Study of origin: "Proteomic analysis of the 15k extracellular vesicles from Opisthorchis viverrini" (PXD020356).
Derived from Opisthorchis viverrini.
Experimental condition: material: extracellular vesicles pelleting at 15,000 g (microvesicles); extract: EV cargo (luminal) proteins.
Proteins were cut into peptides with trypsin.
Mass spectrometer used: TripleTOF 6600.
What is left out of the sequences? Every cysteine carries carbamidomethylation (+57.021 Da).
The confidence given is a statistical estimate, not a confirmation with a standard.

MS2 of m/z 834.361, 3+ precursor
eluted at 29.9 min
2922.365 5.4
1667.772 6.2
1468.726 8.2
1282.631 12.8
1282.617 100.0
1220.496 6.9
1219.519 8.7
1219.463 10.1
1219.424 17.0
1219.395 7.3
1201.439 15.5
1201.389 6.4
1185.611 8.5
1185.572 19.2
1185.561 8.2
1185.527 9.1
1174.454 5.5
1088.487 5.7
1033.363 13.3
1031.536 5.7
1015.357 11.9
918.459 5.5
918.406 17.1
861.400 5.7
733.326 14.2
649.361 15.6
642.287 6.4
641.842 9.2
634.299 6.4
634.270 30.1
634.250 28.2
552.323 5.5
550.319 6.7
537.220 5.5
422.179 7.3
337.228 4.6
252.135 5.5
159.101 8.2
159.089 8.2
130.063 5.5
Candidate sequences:
1. DLGCCGPDGTWPPGLGQVPDSCR (confidence 0.90)
Theoretical neutral mass: 2500.0570 Da
Intensity explained: 53%
Observed mass: 2500.061 Da
Annotation: internal PPG (252.135); y3 (422.179); y5 (634.270); y6 (733.326); y7 (861.400); y8 (918.406); b10-H2O (1015.357); b10 (1033.363); y11 (1185.572); b11-H2O (1201.439); b11 (1219.463); y12 (1282.617); y13 (1468.726)